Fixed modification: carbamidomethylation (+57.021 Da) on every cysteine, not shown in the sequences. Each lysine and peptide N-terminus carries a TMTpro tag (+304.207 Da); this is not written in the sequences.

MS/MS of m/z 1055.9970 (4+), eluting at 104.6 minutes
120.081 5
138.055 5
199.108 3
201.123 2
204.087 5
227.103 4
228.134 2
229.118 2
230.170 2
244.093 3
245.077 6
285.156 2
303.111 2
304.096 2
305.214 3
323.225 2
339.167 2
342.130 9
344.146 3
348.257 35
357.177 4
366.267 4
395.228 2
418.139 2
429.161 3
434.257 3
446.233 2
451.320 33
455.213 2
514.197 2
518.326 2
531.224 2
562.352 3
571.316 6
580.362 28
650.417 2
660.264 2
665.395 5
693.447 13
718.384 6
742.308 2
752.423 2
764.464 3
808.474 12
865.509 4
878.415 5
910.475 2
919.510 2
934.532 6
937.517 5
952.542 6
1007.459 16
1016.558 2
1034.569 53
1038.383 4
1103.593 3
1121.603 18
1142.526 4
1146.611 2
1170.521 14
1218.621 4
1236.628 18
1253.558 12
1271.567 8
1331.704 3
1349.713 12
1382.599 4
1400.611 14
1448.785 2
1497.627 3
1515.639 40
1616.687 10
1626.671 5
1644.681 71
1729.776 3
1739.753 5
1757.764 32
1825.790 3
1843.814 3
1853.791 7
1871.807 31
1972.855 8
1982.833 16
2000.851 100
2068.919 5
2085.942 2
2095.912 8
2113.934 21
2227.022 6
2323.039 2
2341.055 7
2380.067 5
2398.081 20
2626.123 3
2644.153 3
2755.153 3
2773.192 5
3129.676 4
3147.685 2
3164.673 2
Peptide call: EHFCEYTEDELNEILNGMDEVLDSPEDLEK
Confidence: confident
Monoisotopic mass: 4219.9586 Da | Precursor error: +0.1 ppm | Intensity explained: 87% | Bond coverage: 28 of 29 | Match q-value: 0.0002
Ion assignments: 451.320 -> y1, 580.362 -> y2, 693.447 -> y3, 808.474 -> y4, 937.517 -> y5, 1034.569 -> y6, 1121.603 -> y7, 1236.628 -> y8, 1349.713 -> y9, 1448.785 -> y10, 434.257 -> b1, 571.316 -> b2, 718.384 -> b3, 878.415 -> b4, 1007.459 -> b5, 1170.521 -> b6, 1271.567 -> b7, 1400.611 -> b8, 1515.639 -> b9, 1644.681 -> b10, 1757.764 -> b11, 1871.807 -> b12, 2000.851 -> b13, 2113.934 -> b14, 2227.022 -> b15, 2341.055 -> b16, 2398.081 -> b17, 2644.153 -> b19, 2773.192 -> b20, 562.352 -> y2-H2O, 919.510 -> y5-H2O, 1016.558 -> y6-H2O, 1103.593 -> y7-H2O, 1218.621 -> y8-H2O, 1331.704 -> y9-H2O, 1253.558 -> b7-H2O, 1382.599 -> b8-H2O, 1497.627 -> b9-H2O, 1626.671 -> b10-H2O, 1739.753 -> b11-H2O, 1853.791 -> b12-H2O, 1982.833 -> b13-H2O, 2095.912 -> b14-H2O, 2323.039 -> b16-H2O, 2380.067 -> b17-H2O, 2626.123 -> b19-H2O, 1142.526 -> a6, 1616.687 -> a10, 1729.776 -> a11, 1843.814 -> a12, 1972.855 -> a13, 2085.942 -> a14, 199.108 -> internal PE-CO, 201.123 -> internal EV-CO, 227.103 -> internal PE, 228.134 -> internal LN, 229.118 -> internal EV, 244.093 -> internal NE, 245.077 -> internal ED, 285.156 -> internal LNG, 303.111 -> internal NGM, 304.096 -> internal GMD, 339.167 -> internal ELN-H2O, 342.130 -> internal PED, 344.146 -> internal DEV, 357.177 -> internal ELN, 418.139 -> internal NGMD, 429.161 -> internal DSPE, 455.213 -> internal PEDL, 120.081 -> F immonium, 305.214 -> tag ion

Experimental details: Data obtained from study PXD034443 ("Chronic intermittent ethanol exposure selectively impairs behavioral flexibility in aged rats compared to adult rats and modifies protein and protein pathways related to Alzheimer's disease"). Origin (species): Rattus norvegicus. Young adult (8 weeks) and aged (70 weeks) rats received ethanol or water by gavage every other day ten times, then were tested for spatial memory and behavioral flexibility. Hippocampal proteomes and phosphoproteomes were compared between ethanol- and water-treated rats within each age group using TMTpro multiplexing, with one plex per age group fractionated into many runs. Experimental condition: material: hippocampus; time: aged (70 weeks old at start); tmt mix: ethanol gavage and water gavage rats; fraction: 10. Proteins were digested with trypsin. Mass spectrometer used: Q Exactive HF.